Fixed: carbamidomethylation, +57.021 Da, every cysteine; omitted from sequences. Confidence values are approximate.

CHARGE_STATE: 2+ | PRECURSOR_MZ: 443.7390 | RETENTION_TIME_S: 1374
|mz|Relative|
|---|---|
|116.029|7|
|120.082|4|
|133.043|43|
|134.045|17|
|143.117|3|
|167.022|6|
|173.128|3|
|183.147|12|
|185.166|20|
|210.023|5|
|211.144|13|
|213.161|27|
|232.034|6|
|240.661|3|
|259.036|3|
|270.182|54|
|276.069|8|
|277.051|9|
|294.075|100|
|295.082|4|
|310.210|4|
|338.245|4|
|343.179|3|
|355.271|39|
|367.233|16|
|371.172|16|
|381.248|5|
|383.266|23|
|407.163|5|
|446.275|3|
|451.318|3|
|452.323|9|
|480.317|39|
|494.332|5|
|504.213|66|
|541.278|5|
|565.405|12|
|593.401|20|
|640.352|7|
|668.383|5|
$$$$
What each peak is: 134.045 -> y1 +D; 294.075 -> y2 +C; 407.163 -> y3 +I; 504.213 -> y4 +P; 213.161 -> b2 +VL; 270.182 -> b3 +G; 383.266 -> b4 +I; 480.317 -> b5 +P; 593.401 -> b6 +I; 276.069 -> y2-H2O; 185.166 -> a2; 355.271 -> a4; 452.323 -> a5; 565.405 -> a6; 183.147 -> int IP-CO; 211.144 -> int IP; 371.172 -> int PIC; 381.248 -> int LGIP; 133.043 -> C(cam) immonium
Match: VLGIPICD, secure
Modified residues: only the fixed ones
Formula: C39H67N9O12S
Precursor mass error: +0.5 ppm
Intensity explained: 83%
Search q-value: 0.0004
Order not fixed by the main ion series: V1-L2

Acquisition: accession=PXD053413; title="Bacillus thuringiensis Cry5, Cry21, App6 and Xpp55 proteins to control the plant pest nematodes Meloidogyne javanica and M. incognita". Sample species: Bacillus thuringiensis. Protease: trypsin. MS used: TripleTOF 6600.